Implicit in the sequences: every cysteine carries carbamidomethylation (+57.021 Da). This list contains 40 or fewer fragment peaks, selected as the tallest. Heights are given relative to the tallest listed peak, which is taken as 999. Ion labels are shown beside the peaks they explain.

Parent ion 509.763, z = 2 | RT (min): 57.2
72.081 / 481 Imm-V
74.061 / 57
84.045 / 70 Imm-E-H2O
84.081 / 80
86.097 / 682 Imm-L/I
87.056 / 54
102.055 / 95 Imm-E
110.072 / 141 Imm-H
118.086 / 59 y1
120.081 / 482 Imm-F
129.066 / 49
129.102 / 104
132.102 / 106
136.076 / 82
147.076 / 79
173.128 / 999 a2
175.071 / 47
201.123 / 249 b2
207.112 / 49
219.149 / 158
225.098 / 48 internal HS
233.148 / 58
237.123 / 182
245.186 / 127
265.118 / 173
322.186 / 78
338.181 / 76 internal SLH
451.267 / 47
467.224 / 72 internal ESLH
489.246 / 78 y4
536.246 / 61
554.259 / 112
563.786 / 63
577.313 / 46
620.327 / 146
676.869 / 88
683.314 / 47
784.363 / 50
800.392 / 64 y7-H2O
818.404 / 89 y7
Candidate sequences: {"SLESLHSFV": "30%"}
Measured neutral mass: 1017.511 Da

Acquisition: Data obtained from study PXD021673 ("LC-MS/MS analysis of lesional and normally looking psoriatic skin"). The sample material stems from Homo sapiens. Label-free proteomics of skin biopsies comparing lesional and normally looking (uninvolved) skin of plaque psoriasis patients with skin of healthy volunteers. Each patient gave a paired lesional and uninvolved biopsy; volunteers gave one biopsy each (5 per group). Differentially expressed proteins were examined for metabolic changes and estrogen-responsive proteins. Sample conditions: material: healthy skin; clinical group: healthy volunteer. The protein sample was treated with trypsin for digestion. The measurements used Q Exactive as the mass spectrometer and HCD for fragmentation.